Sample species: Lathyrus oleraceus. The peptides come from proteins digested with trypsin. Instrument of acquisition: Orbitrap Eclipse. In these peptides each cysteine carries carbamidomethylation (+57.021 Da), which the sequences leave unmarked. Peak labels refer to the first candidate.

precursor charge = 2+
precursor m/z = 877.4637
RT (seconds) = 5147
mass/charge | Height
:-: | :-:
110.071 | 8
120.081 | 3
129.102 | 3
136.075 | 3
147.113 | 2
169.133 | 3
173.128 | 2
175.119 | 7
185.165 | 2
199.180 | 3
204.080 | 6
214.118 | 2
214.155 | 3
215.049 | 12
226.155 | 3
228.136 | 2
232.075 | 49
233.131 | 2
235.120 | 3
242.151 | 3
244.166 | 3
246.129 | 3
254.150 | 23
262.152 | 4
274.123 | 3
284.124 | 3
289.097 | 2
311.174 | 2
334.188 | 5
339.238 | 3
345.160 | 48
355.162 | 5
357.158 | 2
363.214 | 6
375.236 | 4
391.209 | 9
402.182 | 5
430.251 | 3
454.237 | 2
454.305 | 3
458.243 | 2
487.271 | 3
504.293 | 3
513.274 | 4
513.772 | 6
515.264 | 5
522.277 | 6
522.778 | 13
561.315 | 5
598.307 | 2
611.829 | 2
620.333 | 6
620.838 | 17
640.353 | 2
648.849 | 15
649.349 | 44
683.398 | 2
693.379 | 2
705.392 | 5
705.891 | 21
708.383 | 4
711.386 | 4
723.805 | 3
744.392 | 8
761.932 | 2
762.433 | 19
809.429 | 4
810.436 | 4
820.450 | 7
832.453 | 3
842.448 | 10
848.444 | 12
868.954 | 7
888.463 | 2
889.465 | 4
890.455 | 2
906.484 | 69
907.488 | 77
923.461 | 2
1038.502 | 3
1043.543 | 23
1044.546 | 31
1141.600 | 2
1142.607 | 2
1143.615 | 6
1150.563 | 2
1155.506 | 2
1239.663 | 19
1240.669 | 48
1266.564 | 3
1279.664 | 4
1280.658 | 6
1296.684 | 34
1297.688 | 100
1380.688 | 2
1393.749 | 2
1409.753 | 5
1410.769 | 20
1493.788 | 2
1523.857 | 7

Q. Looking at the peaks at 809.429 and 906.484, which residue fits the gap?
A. The gap is 97.055, which matches proline (P), residue mass 97.053.

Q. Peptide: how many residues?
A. Length: 15 residues.

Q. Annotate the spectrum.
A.
- 175.119: y1 +R
- 262.152: y2 +S
- 375.236: y3 +L
- 561.315: y4 +W
- 708.383: y5 +F
- 809.429: y6 +T
- 906.484: y7 +P
- 1043.543: y8 +H
- 522.277: y8++
- 1142.607: y9 +V
- 1239.663: y10 +P
- 620.333: y10++
- 1296.684: y11 +G
- 648.849: y11++
- 705.392: y12++ +I
- 761.932: y13++ +L
- 232.075: b2 +AC
- 345.160: b3 +L
- 458.243: b4 +I
- 515.264: b5 +G
- 711.386: b7 +PV
- 848.444: b8 +H
- 889.465: y7-NH3
- 513.274: y8-H2O++
- 611.829: y10-NH3++
- 1279.664: y11-NH3
- 693.379: b7-H2O
- 204.080: a2
- 430.251: a4
- 487.271: a5
- 820.450: a8
- 868.954: parent-NH3++
- 254.150: internal GPV
- 334.188: internal PVH
- 391.209: internal GPVH
- 110.071: immonium H
- 120.081: immonium F
- 907.488: y7 13C

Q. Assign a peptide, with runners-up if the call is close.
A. ACLIGPVHPTFWLSR - secure

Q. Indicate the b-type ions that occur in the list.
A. b2, b3, b4, b5, b7 and b8.